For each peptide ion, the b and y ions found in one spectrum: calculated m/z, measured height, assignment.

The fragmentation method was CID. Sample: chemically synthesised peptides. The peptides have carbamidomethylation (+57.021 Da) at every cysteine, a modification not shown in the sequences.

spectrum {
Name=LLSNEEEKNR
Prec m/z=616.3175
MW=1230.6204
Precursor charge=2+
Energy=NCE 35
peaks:
	ion 227.175: 5.0 [b2]
	ion 289.162: 24.0 [y2]
	ion 314.207: 3.0 [b3]
	ion 417.257: 17.0 [y3]
	ion 428.250: 1.0 [b4]
	ion 459.717: 6.0 [y7^2]
	ion 503.233: 100.0 [y8^2]
	ion 529.262: 1.0 [b9^2]
	ion 546.299: 11.0 [y4]
	ion 557.293: 4.0 [b5]
	ion 559.775: 26.0 [y9^2]
	ion 675.342: 15.0 [y5]
	ion 686.336: 1.0 [b6]
	ion 804.385: 9.0 [y6]
	ion 815.378: 4.0 [b7]
	ion 918.428: 9.0 [y7]
	ion 943.473: 14.0 [b8]
	ion 1005.460: 44.0 [y8]
	ion 1057.516: 3.0 [b9]
}

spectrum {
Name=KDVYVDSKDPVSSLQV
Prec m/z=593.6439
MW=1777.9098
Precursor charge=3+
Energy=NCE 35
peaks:
	ion 246.145: 6.2 [y2]
	ion 343.198: 1.2 [b3]
	ion 359.229: 2.5 [y3]
	ion 360.682: 2.5 [b6^2]
	ion 446.261: 2.5 [y4]
	ion 468.245: 9.9 [b8^2]
	ion 486.772: 1.2 [y9^2]
	ion 506.261: 40.7 [b4]
	ion 525.759: 11.1 [b9^2]
	ion 530.288: 4.9 [y10^2]
	ion 533.293: 9.9 [y5]
	ion 574.285: 2.5 [b10^2]
	ion 605.329: 4.9 [b5]
	ion 623.819: 23.5 [b11^2]
	ion 667.335: 18.5 [b12^2]
	ion 710.851: 23.5 [b13^2]
	ion 718.867: 1.2 [y13^2]
	ion 720.356: 3.7 [b6]
	ion 729.414: 3.7 [y7]
	ion 767.393: 74.1 [b14^2]
	ion 768.401: 14.8 [y14^2]
	ion 807.388: 2.5 [b7]
	ion 825.915: 1.2 [y15^2]
	ion 831.423: 100.0 [b15^2]
	ion 844.441: 3.7 [y8]
}

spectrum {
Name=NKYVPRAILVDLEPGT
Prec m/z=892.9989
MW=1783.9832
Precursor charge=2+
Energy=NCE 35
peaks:
	ion 274.140: 20.0 [y3]
	ion 403.182: 2.0 [y4]
	ion 406.208: 3.0 [b3]
	ion 505.277: 8.0 [b4]
	ion 516.266: 2.0 [y5]
	ion 528.322: 1.0 [b9^2]
	ion 577.856: 4.0 [b10^2]
	ion 631.293: 3.0 [y6]
	ion 635.369: 6.0 [b11^2]
	ion 690.398: 2.0 [y13^2]
	ion 691.911: 8.0 [b12^2]
	ion 730.362: 2.0 [y7]
	ion 756.433: 100.0 [b13^2]
	ion 758.431: 2.0 [b6]
	ion 804.959: 7.0 [b14^2]
	ion 829.468: 2.0 [b7]
	ion 833.470: 12.0 [b15^2]
	ion 835.977: 2.0 [y15^2]
	ion 843.446: 3.0 [y8]
	ion 942.552: 10.0 [b8]
	ion 1027.567: 1.0 [y10]
	ion 1055.636: 10.0 [b9]
	ion 1154.704: 38.0 [b10]
	ion 1269.731: 27.0 [b11]
	ion 1280.721: 21.0 [y12]
	ion 1379.789: 7.0 [y13]
	ion 1382.815: 11.0 [b12]
	ion 1511.858: 95.0 [b13]
	ion 1542.853: 6.0 [y14]
}

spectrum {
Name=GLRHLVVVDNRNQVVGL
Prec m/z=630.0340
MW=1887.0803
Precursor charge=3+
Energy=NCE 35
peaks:
	ion 189.123: 2.0 [y2]
	ion 288.192: 6.0 [y3]
	ion 338.716: 3.0 [b6^2]
	ion 387.260: 3.0 [y4]
	ion 388.250: 5.0 [b7^2]
	ion 437.785: 5.0 [b8^2]
	ion 495.298: 3.0 [b9^2]
	ion 515.319: 2.0 [y5]
	ion 552.320: 3.0 [b10^2]
	ion 557.304: 5.0 [y10^2]
	ion 577.357: 4.0 [b5]
	ion 606.838: 4.0 [y11^2]
	ion 676.425: 2.0 [b6]
	ion 687.392: 3.0 [b12^2]
	ion 751.421: 27.0 [b13^2]
	ion 775.494: 2.0 [b7]
	ion 781.444: 1.0 [y14^2]
	ion 785.463: 2.0 [y7]
	ion 800.955: 100.0 [b14^2]
	ion 850.489: 94.0 [b15^2]
	ion 874.562: 2.0 [b8]
	ion 879.000: 31.0 [b16^2]
	ion 899.506: 2.0 [y8]
	ion 989.589: 1.0 [b9]
	ion 1014.533: 3.0 [y9]
}

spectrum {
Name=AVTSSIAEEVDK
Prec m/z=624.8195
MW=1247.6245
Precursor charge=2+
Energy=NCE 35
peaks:
	ion 262.140: 10.0 [y2]
	ion 272.160: 8.0 [b3]
	ion 359.193: 3.0 [b4]
	ion 361.208: 10.0 [y3]
	ion 446.225: 10.0 [b5]
	ion 489.243: 1.0 [y9^2]
	ion 490.251: 24.0 [y4]
	ion 539.767: 73.0 [y10^2]
	ion 559.309: 19.0 [b6]
	ion 589.301: 5.0 [y11^2]
	ion 619.293: 3.0 [y5]
	ion 690.330: 100.0 [y6]
	ion 759.388: 11.0 [b8]
	ion 803.415: 43.0 [y7]
	ion 888.431: 7.0 [b9]
	ion 890.447: 34.0 [y8]
	ion 977.479: 30.0 [y9]
	ion 987.499: 15.0 [b10]
	ion 1078.526: 74.0 [y10]
	ion 1102.526: 8.0 [b11]
}

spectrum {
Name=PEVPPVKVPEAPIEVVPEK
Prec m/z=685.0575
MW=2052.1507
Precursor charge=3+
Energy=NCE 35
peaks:
	ion 227.103: 12.0 [b2]
	ion 326.171: 16.0 [b3]
	ion 373.208: 5.0 [y3]
	ion 374.224: 2.0 [b7^2]
	ion 423.224: 4.0 [b4]
	ion 455.766: 15.0 [y8^2]
	ion 472.277: 2.0 [y4]
	ion 491.284: 4.0 [y9^2]
	ion 536.805: 2.0 [b10^2]
	ion 571.345: 2.0 [y5]
	ion 572.324: 9.0 [b11^2]
	ion 604.332: 9.0 [y11^2]
	ion 619.345: 4.0 [b6]
	ion 620.850: 5.0 [b12^2]
	ion 653.866: 6.0 [y12^2]
	ion 677.392: 2.0 [b13^2]
	ion 700.388: 4.0 [y6]
	ion 717.914: 1.0 [y13^2]
	ion 741.914: 2.0 [b14^2]
	ion 747.440: 2.0 [b7]
	ion 791.448: 3.0 [b15^2]
	ion 813.472: 2.0 [y7]
	ion 815.974: 4.0 [y15^2]
	ion 840.982: 3.0 [b16^2]
	ion 846.508: 5.0 [b8]
	ion 864.501: 100.0 [y16^2]
	ion 910.524: 11.0 [y8]
	ion 914.035: 25.0 [y17^2]
	ion 978.556: 2.0 [y18^2]
	ion 981.562: 2.0 [y9]
	ion 1072.604: 2.0 [b10]
	ion 1143.641: 6.0 [b11]
	ion 1207.657: 7.0 [y11]
}

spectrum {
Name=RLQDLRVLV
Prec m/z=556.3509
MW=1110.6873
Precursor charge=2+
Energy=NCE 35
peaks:
	ion 270.192: 2.0 [b2]
	ion 391.735: 7.0 [b6^2]
	ion 441.269: 7.0 [b7^2]
	ion 497.811: 6.0 [b8^2]
	ion 513.278: 100.0 [b4]
	ion 599.424: 100.0 [y5]
	ion 626.362: 1.0 [b5]
	ion 714.451: 1.0 [y6]
	ion 955.594: 2.0 [y8]
}

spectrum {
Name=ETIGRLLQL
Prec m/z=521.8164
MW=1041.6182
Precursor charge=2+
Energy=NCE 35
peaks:
	ion 231.098: 4.0 [b2]
	ion 260.160: 45.0 [y2]
	ion 279.156: 2.0 [b5^2]
	ion 344.182: 2.0 [b3]
	ion 373.245: 14.0 [y3]
	ion 392.240: 2.0 [b7^2]
	ion 401.203: 1.0 [b4]
	ion 406.771: 19.0 [y7^2]
	ion 456.269: 100.0 [b8^2]
	ion 457.295: 25.0 [y8^2]
	ion 486.329: 8.0 [y4]
	ion 557.304: 4.0 [b5]
	ion 642.430: 3.0 [y5]
	ion 670.388: 8.0 [b6]
	ion 699.451: 22.0 [y6]
	ion 783.472: 47.0 [b7]
	ion 812.535: 14.0 [y7]
	ion 911.531: 11.0 [b8]
}

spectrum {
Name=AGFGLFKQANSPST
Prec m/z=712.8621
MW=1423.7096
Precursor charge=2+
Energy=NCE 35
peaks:
	ion 276.134: 2.0 [b3]
	ion 304.150: 45.0 [y3]
	ion 333.156: 2.0 [b4]
	ion 391.182: 22.0 [y4]
	ion 446.240: 15.0 [b5]
	ion 505.225: 7.0 [y5]
	ion 561.291: 5.0 [b11^2]
	ion 575.299: 10.0 [y11^2]
	ion 576.262: 8.0 [y6]
	ion 593.308: 18.0 [b6]
	ion 609.817: 8.0 [b12^2]
	ion 648.833: 10.0 [y12^2]
	ion 653.333: 26.0 [b13^2]
	ion 677.344: 4.0 [y13^2]
	ion 704.321: 50.0 [y7]
	ion 721.403: 4.0 [b7]
	ion 832.416: 28.0 [y8]
	ion 849.462: 11.0 [b8]
	ion 920.499: 28.0 [b9]
	ion 979.484: 40.0 [y9]
	ion 1034.542: 51.0 [b10]
	ion 1092.568: 4.0 [y10]
	ion 1121.574: 100.0 [b11]
	ion 1149.590: 5.0 [y11]
}

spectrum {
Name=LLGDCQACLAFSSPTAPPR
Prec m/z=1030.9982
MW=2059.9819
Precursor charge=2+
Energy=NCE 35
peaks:
	ion 369.224: 77.0 [y3]
	ion 440.262: 8.0 [y4]
	ion 480.251: 1.0 [y9^2]
	ion 541.309: 4.0 [y5]
	ion 559.254: 2.0 [b5]
	ion 572.311: 1.0 [y11^2]
	ion 638.362: 87.0 [y6]
	ion 652.327: 1.0 [y12^2]
	ion 687.313: 7.0 [b6]
	ion 687.845: 4.0 [y13^2]
	ion 725.394: 62.0 [y7]
	ion 751.875: 3.0 [y14^2]
	ion 758.350: 12.0 [b7]
	ion 812.426: 92.0 [y8]
	ion 831.890: 7.0 [y15^2]
	ion 889.403: 3.0 [y16^2]
	ion 918.381: 28.0 [b8]
	ion 959.495: 100.0 [y9]
	ion 974.456: 8.0 [y18^2]
	ion 1102.502: 30.0 [b10]
	ion 1143.616: 24.0 [y11]
	ion 1249.570: 34.0 [b11]
	ion 1303.646: 39.0 [y12]
	ion 1336.602: 15.0 [b12]
	ion 1374.683: 22.0 [y13]
	ion 1423.634: 18.0 [b13]
	ion 1502.742: 13.0 [y14]
	ion 1520.687: 1.0 [b14]
	ion 1621.735: 5.0 [b15]
	ion 1662.773: 3.0 [y15]
	ion 1692.772: 56.0 [b16]
	ion 1789.825: 2.0 [b17]
	ion 1834.821: 1.0 [y17]
}

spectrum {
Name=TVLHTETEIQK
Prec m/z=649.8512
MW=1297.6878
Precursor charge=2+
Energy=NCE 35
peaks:
	ion 201.123: 7.0 [b2]
	ion 275.171: 8.0 [y2]
	ion 276.661: 3.0 [b5^2]
	ion 314.207: 5.0 [b3]
	ion 388.255: 18.0 [y3]
	ion 451.266: 30.0 [b4]
	ion 493.251: 84.0 [y8^2]
	ion 512.769: 3.0 [b9^2]
	ion 517.298: 7.0 [y4]
	ion 549.793: 99.0 [y9^2]
	ion 552.314: 13.0 [b5]
	ion 576.798: 2.0 [b10^2]
	ion 599.327: 9.0 [y10^2]
	ion 618.346: 23.0 [y5]
	ion 681.357: 10.0 [b6]
	ion 747.388: 31.0 [y6]
	ion 782.404: 7.0 [b7]
	ion 848.436: 100.0 [y7]
	ion 911.447: 28.0 [b8]
	ion 985.495: 54.0 [y8]
	ion 1024.531: 21.0 [b9]
	ion 1098.579: 24.0 [y9]
	ion 1152.589: 16.0 [b10]
}

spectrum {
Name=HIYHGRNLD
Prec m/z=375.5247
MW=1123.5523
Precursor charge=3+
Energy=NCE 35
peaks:
	ion 134.045: 18.4 [y1]
	ion 247.129: 4.1 [y2]
	ion 251.150: 24.5 [b2]
	ion 259.140: 2.0 [y4^2]
	ion 276.140: 57.1 [b4^2]
	ion 304.651: 4.1 [b5^2]
	ion 356.180: 22.4 [y6^2]
	ion 361.172: 6.1 [y3]
	ion 382.701: 2.0 [b6^2]
	ion 414.214: 30.6 [b3]
	ion 437.712: 30.6 [y7^2]
	ion 439.723: 63.3 [b7^2]
	ion 494.254: 38.8 [y8^2]
	ion 496.265: 40.8 [b8^2]
	ion 517.273: 8.2 [y4]
	ion 574.294: 100.0 [y5]
	ion 711.353: 4.1 [y6]
}